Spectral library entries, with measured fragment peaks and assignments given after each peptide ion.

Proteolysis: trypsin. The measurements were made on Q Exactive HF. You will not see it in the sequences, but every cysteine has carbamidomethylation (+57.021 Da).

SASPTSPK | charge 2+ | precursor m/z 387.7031
m/z=115.9525, I=2; m/z=120.0813, I=3; m/z=121.5841, I=2
m/z=125.0533, I=2; m/z=129.0543, I=3; m/z=130.9079, I=2
m/z=131.0819, I=21 [a2]; m/z=157.0980, I=3; m/z=159.0770, I=14 [b2]
m/z=175.1190, I=3; m/z=190.5663, I=2; m/z=224.8253, I=2
m/z=244.1662, I=9 [y2]; m/z=265.1533, I=4 [y5++]; m/z=281.5617, I=2
m/z=282.0613, I=2; m/z=285.0100, I=33; m/z=287.0091, I=2
m/z=299.6644, I=10 [y6-H2O++]; m/z=331.1971, I=3 [y3]; m/z=355.0707, I=100
m/z=371.1017, I=3; m/z=373.0825, I=3; m/z=529.3010, I=2 [y5]
m/z=616.3299, I=4 [y6]
Estimated probability: 95%

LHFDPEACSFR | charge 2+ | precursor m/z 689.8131
m/z=107.1462, I=2; m/z=110.0718, I=36 [Imm-H]; m/z=116.0710, I=3
m/z=119.0705, I=2; m/z=129.0553, I=2; m/z=131.0706, I=16
m/z=136.0760, I=5; m/z=138.0654, I=3; m/z=147.1016, I=62
m/z=149.0812, I=15; m/z=166.0612, I=37; m/z=175.1189, I=10 [y1]
m/z=178.1342, I=13; m/z=201.1239, I=2; m/z=203.1282, I=8
m/z=213.1247, I=2; m/z=223.1180, I=4; m/z=223.1561, I=20 [a2]
m/z=234.1243, I=31; m/z=244.6443, I=2; m/z=249.1594, I=4
m/z=251.1504, I=100 [b2]; m/z=254.1493, I=4; m/z=257.1396, I=5 [internal-HF-CO]
m/z=273.1636, I=3; m/z=282.1813, I=2; m/z=283.1843, I=3
m/z=285.1357, I=9 [internal-HF]; m/z=298.9496, I=2; m/z=354.2232, I=4
m/z=373.6727, I=2; m/z=384.2331, I=2; m/z=398.2219, I=15 [b3]
m/z=400.1628, I=8 [internal-HFD]; m/z=436.2567, I=3; m/z=437.2578, I=10
m/z=438.2595, I=11; m/z=455.2716, I=2; m/z=456.2733, I=4
m/z=457.2731, I=9; m/z=513.2426, I=9 [b4]; m/z=537.3281, I=3
m/z=538.3321, I=4; m/z=555.3444, I=3; m/z=556.3397, I=3
m/z=611.9134, I=2; m/z=633.2743, I=18 [y10++]; m/z=640.2874, I=8 [y5]
m/z=672.2949, I=5; m/z=866.3823, I=98 [y7]; m/z=888.3417, I=3
m/z=911.8417, I=3; m/z=929.8987, I=3; m/z=981.4082, I=18 [y8]
m/z=1128.4771, I=45 [y9]
Estimated probability: 99%

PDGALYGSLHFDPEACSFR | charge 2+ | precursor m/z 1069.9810
m/z=102.0542, I=3 [Imm-E]; m/z=110.0702, I=6 [Imm-H]; m/z=120.0811, I=5 [Imm-F]
m/z=133.0844, I=6; m/z=136.0759, I=4 [Imm-Y]; m/z=156.0767, I=4
m/z=175.1191, I=9 [y1]; m/z=183.1474, I=3; m/z=195.1126, I=5
m/z=211.1428, I=3; m/z=213.0867, I=10 [b2]; m/z=215.1389, I=5
m/z=227.1009, I=3 [internal-PE]; m/z=232.1408, I=6; m/z=242.1503, I=4 [internal-GAL]
m/z=243.1340, I=12; m/z=244.0925, I=5 [internal-DGA]; m/z=270.1087, I=15 [b3]
m/z=295.1384, I=3; m/z=296.1579, I=3; m/z=310.1404, I=8
m/z=313.1501, I=9 [a4]; m/z=323.1368, I=5 [b4-H2O]; m/z=324.1558, I=16
m/z=341.1457, I=27 [b4]; m/z=356.2179, I=5; m/z=381.2104, I=3
m/z=400.1595, I=3 [internal-HFD]; m/z=409.2119, I=6; m/z=426.2348, I=15 [a5]
m/z=454.2298, I=15 [b5]; m/z=544.2856, I=8; m/z=558.2630, I=3
m/z=569.2542, I=4 [y4]; m/z=589.2969, I=7 [a6]; m/z=601.3066, I=14
m/z=617.2906, I=6 [b6]; m/z=633.2776, I=8 [y10++]; m/z=640.2873, I=14 [y5]
m/z=700.3782, I=5; m/z=714.3674, I=3; m/z=715.3661, I=4
m/z=716.3339, I=3; m/z=734.3086, I=4; m/z=743.3378, I=4 [b8-H2O]
m/z=755.3179, I=8; m/z=761.3522, I=3 [b8]; m/z=761.8419, I=4 [y13++]
m/z=778.3990, I=3; m/z=779.4018, I=5; m/z=814.4213, I=3
m/z=814.9220, I=4; m/z=820.3701, I=3; m/z=828.4341, I=3
m/z=842.4329, I=5; m/z=842.9333, I=10; m/z=843.4268, I=11
m/z=843.8990, I=8; m/z=848.3895, I=3; m/z=849.3630, I=3 [y7-NH3]
m/z=856.4216, I=5 [b9-H2O]; m/z=866.3828, I=100 [y7]; m/z=870.4436, I=3
m/z=899.9119, I=4 [y15++]; m/z=901.9631, I=3; m/z=902.4689, I=4
m/z=902.9688, I=5; m/z=915.9663, I=3; m/z=916.4619, I=9
m/z=918.4524, I=6; m/z=934.4460, I=3; m/z=935.4387, I=3 [y16++]
m/z=950.4545, I=6; m/z=950.9540, I=8; m/z=959.5515, I=4
m/z=963.9456, I=12 [y17++]; m/z=973.0034, I=4; m/z=973.5094, I=6
m/z=981.4114, I=15 [y8]; m/z=983.4877, I=5; m/z=1011.4920, I=8 [b10]
m/z=1021.4663, I=3 [y18++]; m/z=1060.9788, I=6 [parent-H2O++]; m/z=1078.4702, I=3
m/z=1079.4683, I=4; m/z=1080.5922, I=6; m/z=1081.5847, I=8
m/z=1087.6021, I=4; m/z=1088.5970, I=7; m/z=1128.4773, I=20 [y9]
m/z=1144.5800, I=3; m/z=1145.5774, I=4; m/z=1158.5603, I=4 [b11]
m/z=1265.5364, I=27 [y10]; m/z=1273.5846, I=16 [b12]; m/z=1378.6238, I=7 [y11]
m/z=1465.6418, I=4 [y12]; m/z=1522.6799, I=15 [y13]; m/z=1523.6643, I=8
m/z=1685.7345, I=7 [y14]
Estimated probability: 99%

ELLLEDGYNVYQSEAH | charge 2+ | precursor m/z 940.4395
m/z=102.0559, I=2 [a1]; m/z=106.2862, I=1; m/z=110.0717, I=10 [Imm-H]
m/z=136.0760, I=10 [Imm-Y]; m/z=153.7573, I=1; m/z=156.0770, I=33 [y1]
m/z=171.0774, I=1; m/z=197.1288, I=6; m/z=199.1806, I=18 [internal-LL-CO]
m/z=209.1028, I=1 [y2-H2O]; m/z=215.1392, I=50 [a2]; m/z=225.1237, I=13 [b2-H2O]
m/z=227.1138, I=15 [y2]; m/z=227.1756, I=18 [internal-LL]; m/z=243.1341, I=100 [b2]
m/z=243.4110, I=1; m/z=259.0916, I=1; m/z=278.1151, I=1 [internal-YN]
m/z=288.1172, I=1 [internal-SEA]; m/z=292.1300, I=4 [internal-YQ]; m/z=310.2129, I=5
m/z=311.1970, I=2; m/z=338.2081, I=18 [b3-H2O]; m/z=351.5990, I=1
m/z=354.1658, I=2; m/z=356.1559, I=2 [y3]; m/z=356.2184, I=48 [b3]
m/z=372.1759, I=5; m/z=377.1840, I=2 [internal-YNV]; m/z=419.1570, I=4
m/z=423.2981, I=1; m/z=425.1751, I=1 [y4-H2O]; m/z=441.3065, I=2 [a4]
m/z=443.1909, I=18 [y4]; m/z=447.1510, I=2; m/z=450.1596, I=1 [internal-DGYN]
m/z=451.2896, I=2 [b4-H2O]; m/z=469.3026, I=2 [b4]; m/z=485.2612, I=5
m/z=532.2020, I=2; m/z=549.2327, I=5; m/z=553.2366, I=4 [y5-H2O]
m/z=554.2233, I=6 [y5-NH3]; m/z=561.1908, I=4; m/z=571.2520, I=9 [y5]
m/z=660.2593, I=8; m/z=668.8254, I=1; m/z=725.9052, I=1
m/z=734.3109, I=26 [y6]; m/z=833.3738, I=7 [y7]; m/z=930.3929, I=1 [y8-NH3]
m/z=947.4231, I=8 [y8]; m/z=1110.4818, I=5 [y9]; m/z=1167.5157, I=11 [y10]
m/z=1168.4908, I=5; m/z=1264.5006, I=2; m/z=1265.5115, I=5 [y11-NH3]
m/z=1282.5389, I=22 [y11]; m/z=1393.5522, I=5 [y12-H2O]; m/z=1394.5378, I=5 [y12-NH3]
m/z=1411.5770, I=13 [y12]; m/z=1441.3953, I=1; m/z=1524.6461, I=6 [y13]
m/z=1637.7202, I=2 [y14]; m/z=1656.7627, I=1
Estimated probability: 99%

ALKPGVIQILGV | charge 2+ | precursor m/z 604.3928
m/z=101.0714, I=11 [Imm-Q]; m/z=118.0865, I=15 [y1]; m/z=120.0811, I=14
m/z=124.0470, I=1; m/z=129.1023, I=100; m/z=131.0704, I=2
m/z=131.1177, I=1; m/z=133.0855, I=3; m/z=135.6550, I=1
m/z=136.0754, I=2; m/z=143.1174, I=2; m/z=147.1015, I=3
m/z=155.0813, I=3; m/z=157.0974, I=2 [y2-H2O]; m/z=157.1334, I=21 [a2]
m/z=159.0900, I=2; m/z=171.1128, I=12; m/z=175.1077, I=34 [y2]
m/z=185.1277, I=11 [b2]; m/z=187.1443, I=2; m/z=197.1644, I=2
m/z=199.1797, I=6; m/z=200.1391, I=3; m/z=214.1553, I=3
m/z=225.1230, I=2; m/z=226.1538, I=5; m/z=227.1756, I=9
m/z=230.1132, I=2; m/z=242.1498, I=19; m/z=242.1852, I=5
m/z=254.1491, I=11 [internal-PGV]; m/z=288.1919, I=14 [y3]; m/z=288.2192, I=1
m/z=313.2225, I=2 [b3]; m/z=339.2404, I=6 [internal-LKP]; m/z=340.2295, I=5 [b7++]
m/z=348.7420, I=6; m/z=355.2333, I=9 [internal-IQI]; m/z=367.2347, I=11 [internal-PGVI]
m/z=368.7412, I=2; m/z=382.2440, I=5 [internal-KPGV]; m/z=404.2583, I=17 [b8++]
m/z=436.7953, I=1; m/z=438.2812, I=3; m/z=446.8043, I=2
m/z=460.7966, I=2 [b9++]; m/z=468.3170, I=1 [internal-IQIL]; m/z=495.2841, I=13
m/z=511.3243, I=2; m/z=523.3173, I=2; m/z=548.3505, I=2 [b6-H2O]
m/z=566.3662, I=14 [b6]; m/z=580.3790, I=2; m/z=591.3550, I=2
m/z=608.3771, I=16 [internal-PGVIQI]; m/z=623.3881, I=14; m/z=679.4487, I=16 [b7]
m/z=688.9420, I=1; m/z=691.4448, I=2; m/z=696.4708, I=2
m/z=721.4550, I=6; m/z=736.4710, I=17; m/z=764.4691, I=2
m/z=789.4962, I=2 [b8-H2O]; m/z=790.4753, I=1 [b8-NH3]; m/z=807.5078, I=42 [b8]
m/z=849.5458, I=5; m/z=877.5439, I=2; m/z=892.5884, I=2
m/z=896.5611, I=2; m/z=902.5726, I=3 [b9-H2O]; m/z=920.5911, I=26 [b9]
m/z=1023.6512, I=3 [y10]; m/z=1033.6667, I=2 [b10]; m/z=1034.6785, I=2 [b10 M+1]
Estimated probability: 99%